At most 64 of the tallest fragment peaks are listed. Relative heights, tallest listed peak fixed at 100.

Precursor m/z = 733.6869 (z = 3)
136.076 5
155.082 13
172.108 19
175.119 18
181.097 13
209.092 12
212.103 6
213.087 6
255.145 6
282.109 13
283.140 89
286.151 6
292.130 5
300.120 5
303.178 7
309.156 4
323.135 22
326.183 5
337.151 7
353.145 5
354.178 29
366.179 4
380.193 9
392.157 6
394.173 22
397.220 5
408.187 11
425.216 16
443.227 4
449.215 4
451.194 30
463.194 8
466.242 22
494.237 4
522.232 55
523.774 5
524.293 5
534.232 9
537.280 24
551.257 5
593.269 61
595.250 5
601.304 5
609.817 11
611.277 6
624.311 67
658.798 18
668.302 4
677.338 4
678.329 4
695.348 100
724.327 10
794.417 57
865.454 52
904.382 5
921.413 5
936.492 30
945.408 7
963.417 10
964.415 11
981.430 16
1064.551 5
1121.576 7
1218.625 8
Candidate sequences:
  (ac)-SPNAGAAPDSAPGQAAVASAYQR (0.99)
PTMs: acetylation on the N-terminus; Elemental formula: C92H143N29O34; Monoisotopic mass: 2198.0352 Da; Intensity explained: 82%; Protein match: Phenylethanolamine N-methyltransferase (PNMT, P11086); Position in protein: 7-29; Taxon: Homo sapiens
Ion assignments:
mz,ion
136.076,imm(Y)
155.082,int. PG
175.119,y1
209.092,b2-H2O
212.103,int. PN
213.087,int. PD
282.109,int. PDS-H2O
283.140,int. PNA
286.151,y2-NH3
292.130,int. YQ
300.120,int. PDS
303.178,y2
323.135,b3-H2O
354.178,int. APGQ
394.173,b4-H2O
425.216,int. PGQAA
449.215,y3-NH3
451.194,b5-H2O
466.242,y3
522.232,b6-H2O
523.774,y10-H2O++
537.280,y4
593.269,b7-H2O
601.304,y12-NH3++
609.817,y12++
611.277,b7
624.311,y5
677.338,y6-H2O
695.348,y6
794.417,y7
865.454,y8
936.492,y9
963.417,b11-H2O
964.415,b11-H2O 13C
981.430,b11
1064.551,y10
1121.576,y11
1218.625,y12

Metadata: Organism: Homo sapiens. The digestion used trypsin. Fragmentation technique: HCD.